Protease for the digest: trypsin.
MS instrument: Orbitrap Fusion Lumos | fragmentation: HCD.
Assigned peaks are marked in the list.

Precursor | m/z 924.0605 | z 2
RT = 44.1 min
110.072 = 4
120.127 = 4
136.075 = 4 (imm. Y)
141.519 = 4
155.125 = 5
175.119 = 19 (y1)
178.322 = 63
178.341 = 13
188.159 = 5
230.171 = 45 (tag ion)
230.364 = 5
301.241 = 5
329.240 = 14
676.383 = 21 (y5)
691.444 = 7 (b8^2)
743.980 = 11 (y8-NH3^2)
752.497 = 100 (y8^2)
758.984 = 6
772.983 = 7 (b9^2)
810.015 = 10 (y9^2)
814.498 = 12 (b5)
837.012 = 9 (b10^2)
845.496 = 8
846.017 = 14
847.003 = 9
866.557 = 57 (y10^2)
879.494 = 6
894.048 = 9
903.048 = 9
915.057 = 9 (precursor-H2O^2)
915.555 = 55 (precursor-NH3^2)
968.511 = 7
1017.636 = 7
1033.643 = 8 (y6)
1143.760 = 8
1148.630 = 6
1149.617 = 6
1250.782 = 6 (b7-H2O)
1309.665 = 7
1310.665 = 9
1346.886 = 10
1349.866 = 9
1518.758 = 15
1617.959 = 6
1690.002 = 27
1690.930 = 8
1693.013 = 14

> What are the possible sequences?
{"DLDLK[+229.1629]K[+229.1629]PIYQR": 0.99}

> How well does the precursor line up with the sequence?
The deviation from the calculated m/z of 924.0614 is -1.0 ppm.

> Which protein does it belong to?
S-adenosylmethionine synthase isoform type-2 (MAT2A, P31153), residues 363 to 373.